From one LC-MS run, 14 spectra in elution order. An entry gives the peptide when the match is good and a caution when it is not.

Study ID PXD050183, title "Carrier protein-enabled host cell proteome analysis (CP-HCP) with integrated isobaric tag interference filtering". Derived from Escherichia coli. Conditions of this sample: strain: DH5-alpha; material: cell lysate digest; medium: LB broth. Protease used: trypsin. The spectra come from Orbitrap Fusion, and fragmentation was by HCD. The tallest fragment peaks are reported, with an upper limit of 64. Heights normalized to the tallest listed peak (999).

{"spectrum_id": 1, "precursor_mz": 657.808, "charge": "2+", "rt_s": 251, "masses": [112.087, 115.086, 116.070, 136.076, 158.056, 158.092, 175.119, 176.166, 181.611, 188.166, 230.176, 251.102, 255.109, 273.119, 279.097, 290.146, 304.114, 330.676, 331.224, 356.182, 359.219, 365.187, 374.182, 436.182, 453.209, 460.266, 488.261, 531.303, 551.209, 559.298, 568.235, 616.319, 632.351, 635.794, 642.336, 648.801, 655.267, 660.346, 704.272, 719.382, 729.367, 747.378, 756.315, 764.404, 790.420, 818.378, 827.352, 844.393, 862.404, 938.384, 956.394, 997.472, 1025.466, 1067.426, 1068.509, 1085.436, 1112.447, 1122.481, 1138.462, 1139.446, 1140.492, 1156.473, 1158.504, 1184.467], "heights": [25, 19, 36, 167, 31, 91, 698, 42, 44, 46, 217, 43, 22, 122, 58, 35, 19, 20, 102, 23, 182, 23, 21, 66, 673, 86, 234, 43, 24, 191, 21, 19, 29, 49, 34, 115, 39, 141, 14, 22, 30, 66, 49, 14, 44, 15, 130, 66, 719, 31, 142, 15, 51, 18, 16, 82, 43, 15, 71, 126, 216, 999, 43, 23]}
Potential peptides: {"(+229.16)-EEATSDYDR": 0.99}
Mods: a TMT 6/10/11-plex tag on the N-terminus; Taxon: Escherichia coli
Marked peaks: 862.404 is b6; 175.119 is y1; 453.209 is y3; 488.261 is b2; 1140.492 is b8; 559.298 is b3; 359.219 is b1; 136.076 is immonium Y; 956.394 is y8; 660.346 is b4; 827.352 is y7; 273.119 is y2-17; 648.801 is parent-18^2+; 331.224 is a1; 158.092 is y1-17; 460.266 is a2; 436.182 is y3-17; 844.393 is b6-18; 747.378 is b5; 279.097 is int. DY; 1025.466 is b7; 756.315 is y6; 531.303 is a3; 251.102 is int. DY-28; 655.267 is y5; 290.146 is y2; 642.336 is b4-18; 938.384 is y8-18; 729.367 is b5-18; 112.087 is immonium R-17; 551.209 is y4-17; 719.382 is a5; 568.235 is y4; 304.114 is int. TSD; 1122.481 is b8-18; 997.472 is a7

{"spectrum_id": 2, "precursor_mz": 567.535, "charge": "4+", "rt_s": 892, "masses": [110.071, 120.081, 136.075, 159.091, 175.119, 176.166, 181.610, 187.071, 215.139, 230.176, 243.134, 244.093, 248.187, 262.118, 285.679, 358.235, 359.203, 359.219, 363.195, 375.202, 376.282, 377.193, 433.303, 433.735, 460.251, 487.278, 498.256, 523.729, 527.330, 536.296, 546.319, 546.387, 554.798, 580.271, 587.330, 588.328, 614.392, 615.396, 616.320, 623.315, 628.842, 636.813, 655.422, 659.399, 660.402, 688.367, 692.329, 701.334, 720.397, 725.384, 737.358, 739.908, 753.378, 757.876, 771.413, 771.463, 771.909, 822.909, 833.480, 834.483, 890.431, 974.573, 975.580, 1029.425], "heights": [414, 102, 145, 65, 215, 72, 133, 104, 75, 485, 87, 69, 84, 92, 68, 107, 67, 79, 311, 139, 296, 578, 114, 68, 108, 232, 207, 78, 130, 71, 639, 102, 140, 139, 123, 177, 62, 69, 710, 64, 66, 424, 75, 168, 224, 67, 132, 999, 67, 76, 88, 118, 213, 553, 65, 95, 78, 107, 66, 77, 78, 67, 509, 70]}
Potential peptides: {"(+229.16)-QEEHIELIASENYTSPR with a sodium ion in place of a proton (+21.982 Da); the site is not settled": 0.90}
Taxon: Escherichia coli
Marked peaks: 701.334 is y12^2+; 616.320 is b3; 377.193 is b4^2+; 757.876 is y13^2+; 636.813 is y11^2+; 110.071 is immonium H; 487.278 is b2; 175.119 is y1; 753.378 is b4; 498.256 is b6^2+; 588.328 is a3; 136.075 is immonium Y; 554.798 is b7^2+; 580.271 is y10^2+; 692.329 is y12-18^2+; 460.251 is y4; 358.235 is b1; 822.909 is b12^2+; 737.358 is y6; 243.134 is int. IE; 523.729 is y9^2+; 215.139 is int. IE-28; 1029.425 is y9-17; 433.735 is b5^2+; 359.203 is y3; 623.315 is y5

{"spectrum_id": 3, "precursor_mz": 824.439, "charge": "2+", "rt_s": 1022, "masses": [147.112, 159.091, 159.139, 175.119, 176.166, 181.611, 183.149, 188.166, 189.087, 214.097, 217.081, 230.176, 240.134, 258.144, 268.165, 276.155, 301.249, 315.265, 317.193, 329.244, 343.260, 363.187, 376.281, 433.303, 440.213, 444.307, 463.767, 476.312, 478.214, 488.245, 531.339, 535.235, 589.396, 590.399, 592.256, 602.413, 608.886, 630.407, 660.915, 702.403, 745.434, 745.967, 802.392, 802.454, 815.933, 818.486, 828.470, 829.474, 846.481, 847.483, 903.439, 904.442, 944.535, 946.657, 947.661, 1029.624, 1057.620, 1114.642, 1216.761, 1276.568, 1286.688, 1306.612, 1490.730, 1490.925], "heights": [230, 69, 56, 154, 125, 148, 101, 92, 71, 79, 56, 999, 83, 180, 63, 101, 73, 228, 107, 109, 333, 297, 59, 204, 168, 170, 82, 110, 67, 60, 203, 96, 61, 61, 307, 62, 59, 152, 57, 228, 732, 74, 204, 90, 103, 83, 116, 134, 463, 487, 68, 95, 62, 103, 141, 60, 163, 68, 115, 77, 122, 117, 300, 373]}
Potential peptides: unknown

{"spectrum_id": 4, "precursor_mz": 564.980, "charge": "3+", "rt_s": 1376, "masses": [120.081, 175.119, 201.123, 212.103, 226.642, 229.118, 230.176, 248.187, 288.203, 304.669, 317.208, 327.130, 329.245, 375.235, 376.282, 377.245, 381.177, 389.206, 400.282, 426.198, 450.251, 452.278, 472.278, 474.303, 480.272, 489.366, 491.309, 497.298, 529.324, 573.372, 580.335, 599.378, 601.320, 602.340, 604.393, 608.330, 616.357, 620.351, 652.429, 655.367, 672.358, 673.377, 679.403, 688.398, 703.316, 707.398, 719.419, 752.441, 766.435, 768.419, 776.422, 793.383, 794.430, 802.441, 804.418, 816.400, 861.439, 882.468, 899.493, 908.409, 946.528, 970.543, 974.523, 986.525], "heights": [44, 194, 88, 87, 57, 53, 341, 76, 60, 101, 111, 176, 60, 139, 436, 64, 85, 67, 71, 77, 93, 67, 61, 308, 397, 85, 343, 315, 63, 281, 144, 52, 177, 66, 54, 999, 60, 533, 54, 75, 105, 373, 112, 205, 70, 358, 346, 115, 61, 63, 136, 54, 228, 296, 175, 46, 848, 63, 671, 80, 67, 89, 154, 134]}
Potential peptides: {"(+229.16)-SYQVSPNDVVSIR": 0.99}
Mods: a TMT 6/10/11-plex tag on the N-terminus; Taxon: Escherichia coli
Marked peaks: 608.330 is b3; 899.493 is y8; 707.398 is b4; 474.303 is y4; 802.441 is y7; 573.372 is y5; 794.430 is b5; 688.398 is y6; 175.119 is y1; 327.130 is int. PND; 375.235 is y3; 986.525 is y9; 450.251 is y8^2+; 201.123 is int. SI; 212.103 is int. PN; 426.198 is int. PNDV; 882.468 is y8-17; 766.435 is a5; 288.203 is y2

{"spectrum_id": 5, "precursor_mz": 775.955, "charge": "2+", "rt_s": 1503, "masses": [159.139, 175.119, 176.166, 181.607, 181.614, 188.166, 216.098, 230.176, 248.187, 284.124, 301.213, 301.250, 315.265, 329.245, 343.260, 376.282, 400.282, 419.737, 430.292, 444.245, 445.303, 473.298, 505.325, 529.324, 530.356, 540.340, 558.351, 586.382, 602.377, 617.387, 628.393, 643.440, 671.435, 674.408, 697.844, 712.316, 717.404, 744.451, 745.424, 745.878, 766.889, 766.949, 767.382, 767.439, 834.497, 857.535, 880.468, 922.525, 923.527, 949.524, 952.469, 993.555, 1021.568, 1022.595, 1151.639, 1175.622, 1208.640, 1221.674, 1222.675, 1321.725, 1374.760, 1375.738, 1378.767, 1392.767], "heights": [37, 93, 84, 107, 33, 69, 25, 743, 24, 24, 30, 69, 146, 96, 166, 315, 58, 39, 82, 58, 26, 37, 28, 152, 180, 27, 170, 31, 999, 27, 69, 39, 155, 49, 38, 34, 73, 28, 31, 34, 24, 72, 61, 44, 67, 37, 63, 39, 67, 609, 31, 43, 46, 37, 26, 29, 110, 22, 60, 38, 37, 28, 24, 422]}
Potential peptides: {"(+229.16)-ISQLYDPEK(+229.16)": 0.99}
Mods: a TMT 6/10/11-plex tag on the N-terminus and a TMT 6/10/11-plex tag on K9; Taxon: Escherichia coli
Marked peaks: 602.377 is y3; 949.524 is b6; 376.282 is y1; 530.356 is a3; 558.351 is b3; 343.260 is b1; 671.435 is b4; 315.265 is a1; 1208.640 is y8; 430.292 is b2; 717.404 is y4; 766.949 is parent-18^2+; 834.497 is b5; 880.468 is y5; 767.439 is parent-17^2+; 993.555 is y6; 643.440 is a4; 1175.622 is b8; 505.325 is y2; 540.340 is b3-18; 216.098 is int. SQ

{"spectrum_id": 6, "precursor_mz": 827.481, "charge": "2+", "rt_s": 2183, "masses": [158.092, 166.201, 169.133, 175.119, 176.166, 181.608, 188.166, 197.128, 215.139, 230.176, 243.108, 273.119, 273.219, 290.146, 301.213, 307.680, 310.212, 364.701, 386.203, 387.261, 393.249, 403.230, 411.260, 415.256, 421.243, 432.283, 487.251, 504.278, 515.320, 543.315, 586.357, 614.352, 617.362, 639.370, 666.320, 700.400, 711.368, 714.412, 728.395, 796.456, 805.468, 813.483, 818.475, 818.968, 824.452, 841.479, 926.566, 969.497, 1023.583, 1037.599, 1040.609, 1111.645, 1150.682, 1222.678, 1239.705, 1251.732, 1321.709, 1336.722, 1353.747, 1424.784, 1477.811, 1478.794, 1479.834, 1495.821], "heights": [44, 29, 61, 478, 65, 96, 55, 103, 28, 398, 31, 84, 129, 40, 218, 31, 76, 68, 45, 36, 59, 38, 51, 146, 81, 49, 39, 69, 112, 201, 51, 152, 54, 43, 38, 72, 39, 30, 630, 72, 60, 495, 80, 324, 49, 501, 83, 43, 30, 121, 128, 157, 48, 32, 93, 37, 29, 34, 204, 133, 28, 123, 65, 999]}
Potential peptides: {"(+229.16)-ANQANIPVITLDR": 0.99}
Mods: a TMT 6/10/11-plex tag on the N-terminus; Taxon: Escherichia coli
Marked peaks: 728.395 is b5; 841.479 is b6; 813.483 is y7; 175.119 is y1; 818.968 is parent-17^2+; 1353.747 is y12; 543.315 is b3; 1111.645 is y10; 614.352 is b4; 1040.609 is y9; 1037.599 is b8; 515.320 is a3; 197.128 is int. PV; 1239.705 is y11; 273.119 is y2-17; 926.566 is y8; 818.475 is parent-18^2+; 310.212 is int. IPV; 796.456 is y7-17; 504.278 is y4; 1479.834 is b12; 169.133 is int. PV-28; 617.362 is y5; 411.260 is int. PVIT; 824.452 is b6-17; 1150.682 is b9; 386.203 is y3-17; 158.092 is y1-17; 639.370 is int. PVITLD; 290.146 is y2; 711.368 is b5-17; 487.251 is y4-17; 403.230 is y3; 1251.732 is b10; 1336.722 is y12-17; 1222.678 is y11-17; 243.108 is int. NQ; 1023.583 is y9-17; 215.139 is int. IT

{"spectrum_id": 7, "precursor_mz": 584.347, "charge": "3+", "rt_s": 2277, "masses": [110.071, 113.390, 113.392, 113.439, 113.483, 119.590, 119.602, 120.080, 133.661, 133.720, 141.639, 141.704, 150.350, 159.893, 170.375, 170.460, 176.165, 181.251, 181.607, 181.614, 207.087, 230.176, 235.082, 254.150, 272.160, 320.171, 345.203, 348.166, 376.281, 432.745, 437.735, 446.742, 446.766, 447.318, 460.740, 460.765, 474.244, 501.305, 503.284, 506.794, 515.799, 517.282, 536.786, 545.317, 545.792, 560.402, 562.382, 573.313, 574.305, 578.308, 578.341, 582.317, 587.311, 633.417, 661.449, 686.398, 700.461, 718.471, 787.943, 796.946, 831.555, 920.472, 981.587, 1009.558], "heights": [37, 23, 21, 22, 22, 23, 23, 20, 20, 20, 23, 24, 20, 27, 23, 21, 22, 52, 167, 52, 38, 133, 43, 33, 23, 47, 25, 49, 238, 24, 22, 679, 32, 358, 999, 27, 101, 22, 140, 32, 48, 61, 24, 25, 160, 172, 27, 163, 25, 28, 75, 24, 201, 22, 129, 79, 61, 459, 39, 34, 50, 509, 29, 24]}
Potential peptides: {"(+229.16)-DEVID(-18.01)HLGTIAK(+229.16)": 0.90}
Mods: a TMT 6/10/11-plex tag on the N-terminus, dehydration on D5 and a TMT 6/10/11-plex tag on K12; Taxon: Escherichia coli
Marked peaks: 460.740 is b6^2+; 920.472 is b6; 718.471 is y5; 447.318 is y2; 376.281 is y1; 587.311 is b9-18^2+; 560.402 is y3; 573.313 is b3; 545.792 is b8^2+; 661.449 is y4; 474.244 is b2; 686.398 is b4; 578.341 is parent-18^3+; 517.282 is b7^2+; 700.461 is y5-18; 831.555 is y6; 110.071 is immonium H; 254.150 is int. LGT-18; 545.317 is a3; 345.203 is b1; 536.786 is b8-18^2+; 272.160 is int. LGT

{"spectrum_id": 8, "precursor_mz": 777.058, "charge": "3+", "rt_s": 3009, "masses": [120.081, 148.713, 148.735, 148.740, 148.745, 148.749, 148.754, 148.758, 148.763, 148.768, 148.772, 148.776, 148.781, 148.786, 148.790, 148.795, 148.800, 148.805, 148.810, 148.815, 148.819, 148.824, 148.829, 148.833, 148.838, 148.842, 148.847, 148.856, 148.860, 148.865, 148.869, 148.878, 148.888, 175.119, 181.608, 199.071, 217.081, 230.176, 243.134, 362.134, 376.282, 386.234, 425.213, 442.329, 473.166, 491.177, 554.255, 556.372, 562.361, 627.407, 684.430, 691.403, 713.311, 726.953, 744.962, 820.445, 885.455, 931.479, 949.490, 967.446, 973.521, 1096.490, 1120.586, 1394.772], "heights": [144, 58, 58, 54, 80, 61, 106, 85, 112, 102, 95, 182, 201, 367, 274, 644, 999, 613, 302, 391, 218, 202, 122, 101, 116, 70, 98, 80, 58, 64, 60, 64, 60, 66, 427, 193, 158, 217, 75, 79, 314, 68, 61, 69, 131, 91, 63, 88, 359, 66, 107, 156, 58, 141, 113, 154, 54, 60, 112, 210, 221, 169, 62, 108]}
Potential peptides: {"(+229.16)-IVNAGSSDFLEGEQVEYSR": 0.90}
Mods: a TMT 6/10/11-plex tag on the N-terminus; Taxon: Escherichia coli
Marked peaks: 973.521 is b8; 967.446 is y8; 1096.490 is y9; 120.081 is immonium F; 684.430 is b5; 556.372 is b3; 442.329 is b2; 175.119 is y1; 627.407 is b4; 554.255 is y4; 1120.586 is b9; 425.213 is y3

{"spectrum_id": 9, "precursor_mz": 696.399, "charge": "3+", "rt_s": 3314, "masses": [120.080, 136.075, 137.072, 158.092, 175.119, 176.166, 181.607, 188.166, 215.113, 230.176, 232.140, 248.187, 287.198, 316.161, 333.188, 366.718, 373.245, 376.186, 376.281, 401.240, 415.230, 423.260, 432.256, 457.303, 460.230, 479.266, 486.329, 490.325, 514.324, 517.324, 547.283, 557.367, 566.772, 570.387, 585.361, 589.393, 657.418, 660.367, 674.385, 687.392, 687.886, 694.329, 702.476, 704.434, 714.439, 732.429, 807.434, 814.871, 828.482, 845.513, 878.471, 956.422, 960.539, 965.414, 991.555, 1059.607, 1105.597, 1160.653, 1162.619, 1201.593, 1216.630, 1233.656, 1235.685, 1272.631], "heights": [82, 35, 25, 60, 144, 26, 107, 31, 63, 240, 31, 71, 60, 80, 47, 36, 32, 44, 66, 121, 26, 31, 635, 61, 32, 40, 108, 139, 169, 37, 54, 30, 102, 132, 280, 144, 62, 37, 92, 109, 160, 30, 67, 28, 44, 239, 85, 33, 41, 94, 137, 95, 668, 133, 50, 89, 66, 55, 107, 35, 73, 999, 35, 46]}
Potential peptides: {"(+229.16)-GVAISGNEEDALLVNK(+229.16)": 0.90}
Mods: a TMT 6/10/11-plex tag on the N-terminus and a TMT 6/10/11-plex tag on K16; Taxon: Escherichia coli
Marked peaks: 589.393 is y3; 490.325 is y2; 570.387 is b4; 687.392 is y10^2+; 807.434 is y13-17^2+; 702.476 is y4; 376.281 is y1; 657.418 is b5; 457.303 is b3; 287.198 is b1; 1272.631 is b11; 714.439 is b6; 828.482 is b7; 1201.593 is b10

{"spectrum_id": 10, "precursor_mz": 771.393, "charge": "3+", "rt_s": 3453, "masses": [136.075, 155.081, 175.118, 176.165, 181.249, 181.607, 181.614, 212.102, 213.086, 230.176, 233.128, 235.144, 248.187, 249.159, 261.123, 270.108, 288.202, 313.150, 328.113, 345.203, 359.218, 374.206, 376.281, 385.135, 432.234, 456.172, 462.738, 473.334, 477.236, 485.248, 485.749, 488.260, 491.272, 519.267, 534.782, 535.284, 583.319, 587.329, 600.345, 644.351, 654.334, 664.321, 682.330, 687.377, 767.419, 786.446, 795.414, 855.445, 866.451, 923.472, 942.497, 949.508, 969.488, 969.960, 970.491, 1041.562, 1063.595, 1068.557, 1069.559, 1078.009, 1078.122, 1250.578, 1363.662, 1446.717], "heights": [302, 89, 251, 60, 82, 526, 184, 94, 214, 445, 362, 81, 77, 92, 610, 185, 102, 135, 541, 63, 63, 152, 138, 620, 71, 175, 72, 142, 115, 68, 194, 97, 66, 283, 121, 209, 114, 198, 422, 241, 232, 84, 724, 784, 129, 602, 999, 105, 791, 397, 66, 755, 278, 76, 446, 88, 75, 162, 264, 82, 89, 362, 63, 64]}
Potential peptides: {"(+229.16)-DSSYLAGPDDIYVSPSQIR": 0.99}
Mods: a TMT 6/10/11-plex tag on the N-terminus; Taxon: Escherichia coli
Marked peaks: 795.414 is b5; 866.451 is b6; 687.377 is y6; 949.508 is y8; 682.330 is b4; 385.135 is int. GPDD; 786.446 is y7; 328.113 is int. PDD; 600.345 is y5; 923.472 is b7; 1250.578 is b10; 136.075 is immonium Y; 519.267 is b3; 175.118 is y1; 654.334 is a4; 213.086 is int. PD; 270.108 is int. GPD; 313.150 is int. PSQ; 767.419 is a5; 583.319 is y5-17; 288.202 is y2; 155.081 is int. GP; 664.321 is b4-18; 432.234 is b2; 491.272 is a3; 1446.717 is y13; 345.203 is b1; 1363.662 is b11

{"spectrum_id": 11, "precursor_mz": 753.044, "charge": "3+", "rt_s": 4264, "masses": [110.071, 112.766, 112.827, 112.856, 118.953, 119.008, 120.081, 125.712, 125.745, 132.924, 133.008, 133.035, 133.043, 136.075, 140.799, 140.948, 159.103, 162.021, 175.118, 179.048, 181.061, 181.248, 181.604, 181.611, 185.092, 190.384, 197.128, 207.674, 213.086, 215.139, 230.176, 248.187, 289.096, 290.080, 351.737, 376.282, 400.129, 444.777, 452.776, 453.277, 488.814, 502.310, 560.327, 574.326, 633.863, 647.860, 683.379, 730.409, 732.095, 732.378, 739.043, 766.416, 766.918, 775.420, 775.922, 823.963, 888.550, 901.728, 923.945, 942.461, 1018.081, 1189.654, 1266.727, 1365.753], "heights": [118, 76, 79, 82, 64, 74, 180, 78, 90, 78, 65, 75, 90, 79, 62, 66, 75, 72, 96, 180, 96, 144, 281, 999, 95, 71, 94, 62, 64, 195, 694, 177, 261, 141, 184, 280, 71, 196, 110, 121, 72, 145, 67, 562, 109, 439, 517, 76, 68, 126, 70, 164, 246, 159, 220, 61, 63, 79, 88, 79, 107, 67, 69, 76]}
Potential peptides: {"(+229.16)-K(+229.16)WDMQFAPSIC(+57.02)QQC(+57.02)": 0.70, "another sequence or form": 0.30}
Marked peaks: 574.326 is b5^2+; 683.379 is b7^2+; 647.860 is b6^2+; 766.918 is b9-17^2+; 775.922 is b9^2+ M+1; 444.777 is b3^2+; 120.081 is immonium F; 179.048 is y1; 766.416 is b9-18^2+; 775.420 is b9^2+; 290.080 is y2-17; 133.043 is immonium C(cam); 1365.753 is b7; 888.550 is b3

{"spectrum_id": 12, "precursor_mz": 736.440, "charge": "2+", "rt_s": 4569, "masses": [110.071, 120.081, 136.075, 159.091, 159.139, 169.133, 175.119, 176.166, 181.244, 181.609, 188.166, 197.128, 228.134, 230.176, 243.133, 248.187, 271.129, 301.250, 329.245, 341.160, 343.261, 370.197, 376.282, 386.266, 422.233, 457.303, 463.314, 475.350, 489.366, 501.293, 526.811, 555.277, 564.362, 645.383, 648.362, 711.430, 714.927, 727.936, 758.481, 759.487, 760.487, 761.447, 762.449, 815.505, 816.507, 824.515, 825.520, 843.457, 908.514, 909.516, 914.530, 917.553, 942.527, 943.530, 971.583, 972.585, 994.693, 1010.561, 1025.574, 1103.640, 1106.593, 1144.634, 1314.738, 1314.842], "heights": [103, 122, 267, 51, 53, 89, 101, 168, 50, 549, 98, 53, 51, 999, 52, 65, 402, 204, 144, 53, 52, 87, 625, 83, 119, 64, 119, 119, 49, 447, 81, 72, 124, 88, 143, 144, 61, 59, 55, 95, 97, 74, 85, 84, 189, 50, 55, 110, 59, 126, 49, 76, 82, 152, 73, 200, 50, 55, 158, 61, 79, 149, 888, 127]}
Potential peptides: {"(+229.16)-VGDFIFTSK(+229.16)": 0.99}
Mods: a TMT 6/10/11-plex tag on the N-terminus and a TMT 6/10/11-plex tag on K9; Taxon: Escherichia coli
Marked peaks: 376.282 is y1; 501.293 is b3; 301.250 is a1; 711.430 is y4; 329.245 is b1; 648.362 is b4; 564.362 is y3; 120.081 is immonium F; 463.314 is y2; 386.266 is b2; 761.447 is b5; 971.583 is y6; 908.514 is b6; 727.936 is parent-17^2+; 824.515 is y5

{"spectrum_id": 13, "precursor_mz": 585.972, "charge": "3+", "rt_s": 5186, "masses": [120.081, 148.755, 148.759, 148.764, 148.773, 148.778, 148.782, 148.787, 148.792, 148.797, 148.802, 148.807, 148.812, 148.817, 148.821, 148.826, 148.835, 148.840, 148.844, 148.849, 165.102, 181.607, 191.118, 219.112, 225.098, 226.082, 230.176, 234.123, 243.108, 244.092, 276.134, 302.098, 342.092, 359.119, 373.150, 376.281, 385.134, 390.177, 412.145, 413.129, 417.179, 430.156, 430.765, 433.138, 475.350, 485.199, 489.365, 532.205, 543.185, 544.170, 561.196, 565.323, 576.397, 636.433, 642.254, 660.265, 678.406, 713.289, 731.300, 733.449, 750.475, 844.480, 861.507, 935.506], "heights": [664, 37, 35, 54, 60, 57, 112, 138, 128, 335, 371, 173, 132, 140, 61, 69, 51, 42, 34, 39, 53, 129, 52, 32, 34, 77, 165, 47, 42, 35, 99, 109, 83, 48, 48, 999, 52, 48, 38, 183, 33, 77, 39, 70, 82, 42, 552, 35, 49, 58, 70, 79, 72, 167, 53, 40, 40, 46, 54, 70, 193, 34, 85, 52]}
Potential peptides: {"QDDAMVAFQNFIK(+229.16)": 0.99}
Mods: a TMT 6/10/11-plex tag on K13; Taxon: Escherichia coli
Marked peaks: 120.081 is immonium F; 750.475 is y4; 413.129 is b4-17; 636.433 is y3; 302.098 is int. DDA; 276.134 is int. FQ; 861.507 is y5-17; 342.092 is b3-17; 226.082 is b2-18; 430.156 is b4; 733.449 is y4-17; 561.196 is b5; 433.138 is int. DDAM; 544.170 is b5-17; 731.300 is b7; 642.254 is b6-18; 191.118 is int. AF-28; 543.185 is b5-18; 390.177 is int. FQN; 359.119 is b3; 713.289 is b7-18; 243.108 is int. QN; 660.265 is b6; 412.145 is b4-18; 244.092 is b2; 417.179 is int. DAMV; 219.112 is int. AF

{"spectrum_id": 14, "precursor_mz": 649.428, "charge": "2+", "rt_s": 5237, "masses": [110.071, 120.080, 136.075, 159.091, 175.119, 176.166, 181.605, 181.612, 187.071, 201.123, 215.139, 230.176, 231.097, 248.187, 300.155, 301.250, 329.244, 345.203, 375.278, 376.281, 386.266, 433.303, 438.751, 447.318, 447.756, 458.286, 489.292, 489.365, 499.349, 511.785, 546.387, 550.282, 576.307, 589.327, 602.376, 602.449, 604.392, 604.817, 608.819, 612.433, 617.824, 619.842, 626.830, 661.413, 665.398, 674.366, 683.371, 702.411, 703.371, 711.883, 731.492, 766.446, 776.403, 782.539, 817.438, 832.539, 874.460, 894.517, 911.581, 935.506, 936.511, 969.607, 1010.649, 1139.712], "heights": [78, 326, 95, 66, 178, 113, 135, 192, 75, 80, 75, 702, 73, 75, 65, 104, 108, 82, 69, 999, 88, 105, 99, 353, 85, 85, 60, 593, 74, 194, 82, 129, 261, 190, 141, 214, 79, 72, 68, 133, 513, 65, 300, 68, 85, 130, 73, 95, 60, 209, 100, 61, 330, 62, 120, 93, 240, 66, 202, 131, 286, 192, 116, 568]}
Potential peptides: {"(+229.16)-VGLLLGEVIR": 0.90}
Mods: a TMT 6/10/11-plex tag on the N-terminus; Taxon: Escherichia coli
Marked peaks: 911.581 is b7; 969.607 is y9; 175.119 is y1; 612.433 is b4; 1010.649 is b8; 329.244 is b1; 301.250 is a1; 386.266 is b2; 499.349 is b3; 782.539 is b6